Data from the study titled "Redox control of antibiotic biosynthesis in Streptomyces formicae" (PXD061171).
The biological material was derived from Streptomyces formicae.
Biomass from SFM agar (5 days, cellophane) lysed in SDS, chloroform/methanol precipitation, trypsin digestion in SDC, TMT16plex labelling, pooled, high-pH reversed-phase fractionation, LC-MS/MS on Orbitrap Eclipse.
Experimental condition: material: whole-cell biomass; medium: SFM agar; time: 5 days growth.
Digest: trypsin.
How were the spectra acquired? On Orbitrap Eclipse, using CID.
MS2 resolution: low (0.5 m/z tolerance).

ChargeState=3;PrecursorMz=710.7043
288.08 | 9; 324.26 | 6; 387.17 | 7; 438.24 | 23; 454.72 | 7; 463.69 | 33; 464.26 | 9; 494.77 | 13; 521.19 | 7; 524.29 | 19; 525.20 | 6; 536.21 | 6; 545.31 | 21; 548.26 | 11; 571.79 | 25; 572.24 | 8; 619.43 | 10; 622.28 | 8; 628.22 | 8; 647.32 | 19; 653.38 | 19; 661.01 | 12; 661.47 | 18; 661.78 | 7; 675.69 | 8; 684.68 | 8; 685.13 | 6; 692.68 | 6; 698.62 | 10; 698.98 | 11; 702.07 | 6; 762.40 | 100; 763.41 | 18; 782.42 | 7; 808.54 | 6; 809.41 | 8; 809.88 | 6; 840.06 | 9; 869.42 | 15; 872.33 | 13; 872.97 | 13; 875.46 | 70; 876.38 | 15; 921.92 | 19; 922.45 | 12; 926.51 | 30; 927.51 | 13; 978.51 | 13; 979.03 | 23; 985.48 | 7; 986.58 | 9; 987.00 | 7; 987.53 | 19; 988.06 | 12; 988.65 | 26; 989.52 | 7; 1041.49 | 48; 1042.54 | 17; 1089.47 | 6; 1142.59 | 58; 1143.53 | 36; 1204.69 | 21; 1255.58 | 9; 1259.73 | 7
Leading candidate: [+304.2071]-GDAVDLLTDGSEEHVLR
Posterior probability: 99%
Molecular formula: C84[13C]7H149N23[15N]2O33; Theoretical neutral mass: 2129.0925 Da; Error: -0.7 ppm; Explained intensity: 75%; Bond coverage: 14 of 16; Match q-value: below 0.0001; Protein: Hydroxymethylpyrimidine phosphate kinase ThiD (KY5_5742, A0A291QG37); Protein positions: 181-197; Species: Streptomyces formicae; Order not shown by the fragments: G1-A3
Marked peaks: 288.08 y(2)+; 387.17 y(3)+; 438.24 b(6)++; 454.72 y(8)-H2O++; 463.69 y(8)++; 521.19 y(9)++; 524.29 y(4)+; 525.20 y(4)+ isotope; 545.31 b(8)++; 548.26 b(3)+; 571.79 y(10)++; 619.43 y(11)-H2O++ or a(4)+; 622.28 b(10)-H2O++; 628.22 y(11)++; 647.32 b(4)+; 653.38 y(5)+; 685.13 y(12)++; 762.40 b(5)+; 763.41 b(5)+ isotope; 782.42 y(6)+; 869.42 y(7)+; 872.33 b(14)++; 875.46 b(6)+; 876.38 b(6)+ isotope; 921.92 b(15)++; 926.51 y(8)+; 927.51 y(8)+ isotope; 978.51 b(16)++; 988.65 b(7)+; 989.52 b(7)+ isotope; 1041.49 y(9)+; 1042.54 y(9)+ isotope; 1089.47 b(8)+; 1142.59 y(10)+; 1143.53 y(10)+ isotope; 1204.69 b(9)+; 1255.58 y(11)+